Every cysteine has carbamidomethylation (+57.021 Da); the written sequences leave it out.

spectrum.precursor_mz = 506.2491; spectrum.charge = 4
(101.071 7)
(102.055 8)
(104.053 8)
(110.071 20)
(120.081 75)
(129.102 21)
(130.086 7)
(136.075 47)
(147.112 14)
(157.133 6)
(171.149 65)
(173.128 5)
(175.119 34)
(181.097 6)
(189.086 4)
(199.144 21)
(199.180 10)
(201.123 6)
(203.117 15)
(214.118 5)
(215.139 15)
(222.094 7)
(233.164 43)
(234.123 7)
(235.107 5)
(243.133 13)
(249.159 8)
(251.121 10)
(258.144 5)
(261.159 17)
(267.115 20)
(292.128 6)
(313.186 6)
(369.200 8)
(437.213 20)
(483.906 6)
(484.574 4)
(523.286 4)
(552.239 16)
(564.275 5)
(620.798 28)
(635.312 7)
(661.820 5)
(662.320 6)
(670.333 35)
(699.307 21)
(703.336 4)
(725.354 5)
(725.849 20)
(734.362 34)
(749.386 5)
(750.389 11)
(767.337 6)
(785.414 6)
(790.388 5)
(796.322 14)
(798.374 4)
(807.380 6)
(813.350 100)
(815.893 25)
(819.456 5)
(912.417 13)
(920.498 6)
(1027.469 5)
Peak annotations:
ion	m/z
y1 +R	175.119
y3 +GH	369.200
y9	1027.469
y11 2+ +GR	620.798
y12 2+ +V	670.333
y13 2+ +Q	734.362
y14 2+ +Y	815.893
b2 +LF	261.159
b12 2+	725.354
y12-NH3 2+	661.820
y13-NH3 2+	725.849
y14-NH3 2+	807.380
a2	233.164
internal YQ	292.128
Imm-Q	101.071
Imm-E	102.055
Imm-M	104.053
Imm-H	110.071
Imm-F	120.081
Imm-Y	136.075
y12-NH3 2+ M+1	662.320
Match: LFMYQVGRPNENGFGHR [firm]
PTMs: none; Chemical formula: C90H132N28O24S; Calculated mass: 2020.9690 Da; Precursor error: -0.8 ppm; Cleavages seen: 9 of 16; Precursor neutral mass: 2020.967 Da; Order taken from the database: L1-F2, G7-R8, P9-N12, G13-F14, G15-H16

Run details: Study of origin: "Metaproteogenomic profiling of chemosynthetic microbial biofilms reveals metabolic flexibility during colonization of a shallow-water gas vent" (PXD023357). Sample details: organism: microbial mat metagenome (Epsilon- and Gammaproteobacteria); material: filamentous microbial biofilm; setting: shallow-water marine gas vent, about 3 m depth; extract: total protein, Laemmli buffer and urea, in-gel trypsin digest; method: label-free nanoLC-MS/MS, C18, Q Exactive HF, data-dependent acquisition. Proteins were subjected to digestion with trypsin.